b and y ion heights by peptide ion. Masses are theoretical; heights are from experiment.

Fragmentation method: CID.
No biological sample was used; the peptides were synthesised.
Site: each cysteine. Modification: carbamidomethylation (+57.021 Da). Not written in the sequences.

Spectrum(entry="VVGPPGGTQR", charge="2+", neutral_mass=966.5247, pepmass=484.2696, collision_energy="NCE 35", mzs=np.array([175.119, 199.144, 256.166, 303.178, 308.164, 353.218, 356.690, 385.201, 404.225, 434.735, 450.271, 461.247, 507.293, 518.268, 564.314, 615.321, 712.374, 769.395]), intensities=np.array([12, 19, 4, 17, 7, 3, 42, 100, 2, 15, 4, 4, 1, 5, 2, 30, 7, 69]), assignment=["y1+", "b2+", "b3+", "y2+", "y6++", "b4+", "y7++", "y8++", "y3+", "y9++", "b5+", "y4+", "b6+", "y5+", "b7+", "y6+", "y7+", "y8+"])

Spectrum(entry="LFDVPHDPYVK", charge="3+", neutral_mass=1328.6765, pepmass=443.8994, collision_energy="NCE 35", mzs=np.array([261.160, 355.187, 376.187, 379.695, 412.701, 428.222, 477.756, 506.297, 535.269, 608.803, 621.324, 855.436]), intensities=np.array([10, 1, 2, 1, 4, 22, 6, 8, 100, 51, 2, 3]), assignment=["b2+", "b6++", "b3+", "y6++", "b7++", "y7++", "y8++", "y4+", "y9++", "y10++", "y5+", "y7+"])

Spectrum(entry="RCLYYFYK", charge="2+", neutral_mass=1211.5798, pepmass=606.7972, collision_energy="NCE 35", mzs=np.array([310.176, 430.223, 452.213, 457.245, 533.744, 593.286, 620.308, 756.350, 783.371, 896.455, 903.418, 1056.486, 1066.481]), intensities=np.array([26, 2, 2, 14, 1, 15, 6, 45, 4, 1, 100, 3, 55]), assignment=["y2+", "b3+", "b6++", "y3+", "b7++", "b4+", "y4+", "b5+", "y5+", "y6+", "b6+", "y7+", "b7+"])

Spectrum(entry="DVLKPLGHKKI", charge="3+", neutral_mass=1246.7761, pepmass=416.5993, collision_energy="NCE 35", mzs=np.array([130.602, 132.102, 194.650, 215.103, 228.644, 260.197, 263.179, 277.171, 291.690, 328.187, 333.713, 348.232, 362.224, 388.292, 396.758, 430.753, 456.282, 460.806, 494.801, 517.348, 525.351, 553.334, 558.848, 566.882, 582.372, 666.419, 695.456, 723.440, 792.509]), intensities=np.array([3, 1, 1, 12, 2, 5, 4, 1, 2, 5, 2, 3, 2, 10, 23, 2, 3, 27, 11, 100, 7, 1, 41, 2, 4, 1, 2, 1, 20]), assignment=["y2++", "y1+", "y3++", "b2+", "b4++", "y2+", "y4++", "b5++", "y5++", "b3+", "b6++", "y6++", "b7++", "y3+", "y7++", "b8++", "b4+", "y8++", "b9++", "y9++", "y4+", "b5+", "b10++", "y10++", "y5+", "b6+", "y6+", "b7+", "y7+"])

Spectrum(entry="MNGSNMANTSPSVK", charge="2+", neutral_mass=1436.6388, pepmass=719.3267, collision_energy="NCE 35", mzs=np.array([246.091, 303.112, 333.213, 390.144, 430.266, 504.187, 517.298, 524.758, 568.274, 596.785, 618.346, 635.228, 653.806, 706.265, 732.389, 803.426, 820.308, 921.355, 934.466, 1008.387, 1048.509, 1135.541, 1192.472, 1291.541, 1306.606]), intensities=np.array([8, 4, 4, 3, 69, 6, 41, 10, 2, 5, 48, 9, 21, 7, 53, 100, 7, 9, 34, 14, 27, 12, 36, 6, 3]), assignment=["b2+", "b3+", "y3+", "b4+", "y4+", "b5+", "y5+", "y10++", "y11++", "y12++", "y6+", "b6+", "y13++", "b7+", "y7+", "y8+", "b8+", "b9+", "y9+", "b10+", "y10+", "y11+", "b12+", "b13+", "y13+"])

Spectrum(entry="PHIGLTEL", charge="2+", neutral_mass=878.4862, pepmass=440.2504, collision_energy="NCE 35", mzs=np.array([132.102, 203.116, 235.119, 261.145, 310.182, 348.203, 362.192, 374.703, 391.724, 405.224, 475.276, 518.309, 532.298, 619.356, 645.382, 748.399]), intensities=np.array([14, 4, 23, 10, 5, 13, 55, 76, 6, 5, 3, 80, 9, 43, 9, 100]), assignment=["y1+", "b4++", "b2+", "y2+", "b6++", "b3+", "y3+", "b7++", "y7++", "b4+", "y4+", "b5+", "y5+", "b6+", "y6+", "b7+"])

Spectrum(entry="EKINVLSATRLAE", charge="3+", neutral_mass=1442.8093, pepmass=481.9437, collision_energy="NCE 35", mzs=np.array([148.060, 219.098, 330.687, 332.182, 349.216, 374.203, 392.732, 428.250, 430.745, 488.283, 556.825, 584.340, 589.330, 593.843, 613.367, 648.885, 660.367, 697.424, 747.400, 784.456]), intensities=np.array([15, 12, 9, 15, 39, 27, 12, 12, 9, 9, 15, 21, 30, 6, 36, 100, 15, 12, 79, 3]), assignment=["y1+", "y2+", "y6++", "y3+", "b6++", "y7++", "b7++", "b8++", "y8++", "y4+", "b10++", "b5+", "y5+", "y11++", "b11++", "b12++", "y6+", "b6+", "y7+", "b7+"])

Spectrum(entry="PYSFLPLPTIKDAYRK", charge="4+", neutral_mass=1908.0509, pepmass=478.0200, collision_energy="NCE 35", mzs=np.array([233.642, 261.123, 269.161, 348.155, 364.545, 434.591, 495.224, 497.788, 537.314, 546.314, 550.319, 602.856, 604.673, 608.308, 651.382, 652.341, 686.879, 705.361, 707.924, 818.445]), intensities=np.array([2, 2, 5, 1, 42, 69, 22, 4, 14, 100, 5, 6, 1, 31, 54, 74, 6, 10, 2, 5]), assignment=["y3++", "b2+", "y4++", "b3+", "y9+++", "y11+++", "b4+", "y8++", "y4+", "y9++", "y14+++", "y10++", "y15+++", "b5+", "y11++", "y5+", "b12++", "b6+", "y12++", "b7+"])

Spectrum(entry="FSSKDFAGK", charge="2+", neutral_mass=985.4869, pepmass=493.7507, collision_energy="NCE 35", mzs=np.array([147.113, 204.134, 235.108, 275.171, 333.184, 356.669, 376.701, 420.217, 422.240, 450.235, 537.267, 565.262, 665.362, 712.330, 752.394, 783.367, 839.426, 840.389]), intensities=np.array([5, 15, 19, 8, 4, 1, 56, 100, 69, 8, 40, 40, 22, 6, 86, 15, 25, 24]), assignment=["y1+", "y2+", "b2+", "y3+", "y6++", "b6++", "y7++", "y8++", "y4+", "b4+", "y5+", "b5+", "y6+", "b6+", "y7+", "b7+", "y8+", "b8+"])